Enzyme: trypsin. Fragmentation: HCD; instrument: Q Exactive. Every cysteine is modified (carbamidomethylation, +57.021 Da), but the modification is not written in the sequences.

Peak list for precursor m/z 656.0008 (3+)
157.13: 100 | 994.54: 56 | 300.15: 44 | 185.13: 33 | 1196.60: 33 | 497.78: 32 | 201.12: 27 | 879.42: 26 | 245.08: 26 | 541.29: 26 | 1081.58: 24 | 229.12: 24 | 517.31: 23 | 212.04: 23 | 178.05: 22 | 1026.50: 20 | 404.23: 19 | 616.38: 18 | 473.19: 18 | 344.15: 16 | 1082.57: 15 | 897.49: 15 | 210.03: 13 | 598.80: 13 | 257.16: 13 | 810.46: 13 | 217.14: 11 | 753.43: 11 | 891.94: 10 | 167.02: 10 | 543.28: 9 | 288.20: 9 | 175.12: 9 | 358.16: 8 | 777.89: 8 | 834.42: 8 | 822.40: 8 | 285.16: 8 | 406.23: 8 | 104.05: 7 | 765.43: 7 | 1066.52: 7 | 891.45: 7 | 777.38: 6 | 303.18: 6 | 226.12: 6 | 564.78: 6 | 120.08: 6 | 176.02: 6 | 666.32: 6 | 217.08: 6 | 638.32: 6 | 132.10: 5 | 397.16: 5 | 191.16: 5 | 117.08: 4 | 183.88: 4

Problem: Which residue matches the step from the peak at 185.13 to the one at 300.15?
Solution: The spacing of 115.02 matches aspartate (D), whose residue mass is 115.03.

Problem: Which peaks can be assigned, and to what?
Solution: {"a(2)": 157.13, "y(1)": 175.12, "b(2)": 185.13, "int ID-CO": 201.12, "int DE-CO": 217.08, "int ID": 229.12, "int DE": 245.08, "b(3)": 300.15, "y(3)": 303.18, "int DLD": 344.15, "int LDE": 358.16, "y(4)": 404.23, "int DLDE": 473.19, "y(10)++": 497.78, "y(5)": 517.31, "y(11)++": 541.29, "y(12)++": 598.80, "y(6)": 616.38, "y(7)": 753.43, "y(15)++": 777.38, "y(15)++ iso1": 777.89, "y(8)": 810.46, "y(17)++": 891.45, "y(9)": 897.49, "y(10)": 994.54, "y(11)": 1081.58, "y(12)": 1196.60}

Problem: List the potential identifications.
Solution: AIDLDELDSPSGHVLTGAR [99%]

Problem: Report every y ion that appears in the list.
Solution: y1, y3, y4, y5, y6, y7, y8, y9, y10, y11, y12, y15 and y17.

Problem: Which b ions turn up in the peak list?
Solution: b2 and b3.